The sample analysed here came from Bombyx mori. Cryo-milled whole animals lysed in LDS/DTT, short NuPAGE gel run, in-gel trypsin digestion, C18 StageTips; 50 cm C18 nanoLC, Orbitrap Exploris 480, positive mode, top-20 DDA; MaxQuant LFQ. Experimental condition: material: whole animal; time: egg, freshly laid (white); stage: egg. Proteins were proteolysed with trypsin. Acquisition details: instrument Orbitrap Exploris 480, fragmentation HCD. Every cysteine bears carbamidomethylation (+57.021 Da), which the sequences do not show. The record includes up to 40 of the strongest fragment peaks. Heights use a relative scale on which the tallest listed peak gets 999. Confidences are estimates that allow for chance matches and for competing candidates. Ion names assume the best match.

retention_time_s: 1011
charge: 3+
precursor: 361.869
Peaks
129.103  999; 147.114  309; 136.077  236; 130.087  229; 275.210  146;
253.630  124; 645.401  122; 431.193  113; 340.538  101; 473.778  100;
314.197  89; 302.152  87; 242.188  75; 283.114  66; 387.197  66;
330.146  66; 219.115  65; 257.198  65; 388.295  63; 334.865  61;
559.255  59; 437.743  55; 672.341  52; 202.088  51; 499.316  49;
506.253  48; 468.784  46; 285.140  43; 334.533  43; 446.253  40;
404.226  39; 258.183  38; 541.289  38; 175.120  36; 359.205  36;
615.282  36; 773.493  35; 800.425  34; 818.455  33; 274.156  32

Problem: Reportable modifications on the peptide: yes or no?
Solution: Yes. Reportable: oxidation on M1.

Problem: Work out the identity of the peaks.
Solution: y1+ +K = 147.11, y2+ +K = 275.21, y3+ +I = 388.30, y5+ +EQ = 645.40, y6+ +K = 773.49, y7++ +Y = 468.78, y1-H2O+ = 129.10, y1-NH3+ = 130.09, y2-H2O+ = 257.20, y2-NH3+ = 258.18, y5-H2O++ = 314.20, a2+ = 283.11, precursor-CH4SO+++ = 340.54, Y immonium = 136.08

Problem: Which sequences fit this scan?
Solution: M[Oxidation]YKEQIKK, 99%

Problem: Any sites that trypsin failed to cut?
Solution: Cleavage was missed after K3 and K7, for a total of 2.

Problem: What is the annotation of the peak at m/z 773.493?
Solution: m/z 773.493 is labelled y6+, which refers to the last 6 residues (KEQIKK), charge 1+.

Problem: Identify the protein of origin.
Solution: Vitellogenin (VG, Q27309), residues 1752 to 1759 (not unique: other genes encoding it, 1).